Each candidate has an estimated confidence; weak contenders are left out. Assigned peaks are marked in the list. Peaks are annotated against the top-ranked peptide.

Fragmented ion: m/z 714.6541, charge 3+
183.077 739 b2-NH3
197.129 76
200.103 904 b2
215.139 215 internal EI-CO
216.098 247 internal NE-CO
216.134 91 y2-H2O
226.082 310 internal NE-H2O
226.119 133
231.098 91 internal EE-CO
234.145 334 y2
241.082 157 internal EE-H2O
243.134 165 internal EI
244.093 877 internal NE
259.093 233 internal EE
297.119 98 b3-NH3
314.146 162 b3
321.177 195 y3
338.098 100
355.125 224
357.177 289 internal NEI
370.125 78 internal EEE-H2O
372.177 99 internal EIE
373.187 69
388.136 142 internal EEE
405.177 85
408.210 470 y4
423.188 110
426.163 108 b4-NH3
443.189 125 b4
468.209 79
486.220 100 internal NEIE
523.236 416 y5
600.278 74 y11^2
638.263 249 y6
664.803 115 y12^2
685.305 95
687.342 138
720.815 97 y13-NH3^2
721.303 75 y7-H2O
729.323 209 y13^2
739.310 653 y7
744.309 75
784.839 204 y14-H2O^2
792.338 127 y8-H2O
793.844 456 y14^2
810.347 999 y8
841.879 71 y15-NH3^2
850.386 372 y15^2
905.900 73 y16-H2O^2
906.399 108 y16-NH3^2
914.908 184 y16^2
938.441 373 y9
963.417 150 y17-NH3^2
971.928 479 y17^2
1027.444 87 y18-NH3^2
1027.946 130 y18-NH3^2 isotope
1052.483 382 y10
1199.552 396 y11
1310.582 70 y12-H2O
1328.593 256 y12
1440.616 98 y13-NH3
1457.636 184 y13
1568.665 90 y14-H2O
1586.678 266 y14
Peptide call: AQNEIEEEFNKATDDSSSK
How sure: almost certain, 99%
Elemental formula: C87H136N24O39
Monoisotopic mass: 2140.9397 Da
Mass error: +0.4 ppm
Matched intensity: 92%
Bonds covered: 16 of 18
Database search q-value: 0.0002
Protein match: Sec-independent protein translocase protein TatA (tatA, Q8KC14)
Residues: 42-60
Taxon: Chlorobaculum tepidum

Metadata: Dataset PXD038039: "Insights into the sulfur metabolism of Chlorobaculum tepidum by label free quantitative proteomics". Material from Chlorobaculum tepidum TLS was analysed. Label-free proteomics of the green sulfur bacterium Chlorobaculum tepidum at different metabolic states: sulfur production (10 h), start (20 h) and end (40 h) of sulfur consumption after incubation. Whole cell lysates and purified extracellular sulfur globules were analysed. Recorded for this sample: material: extracellular sulfur globules; time: 20 hours post incubation. The proteins underwent trypsin digestion. Fragment ions were generated by HCD.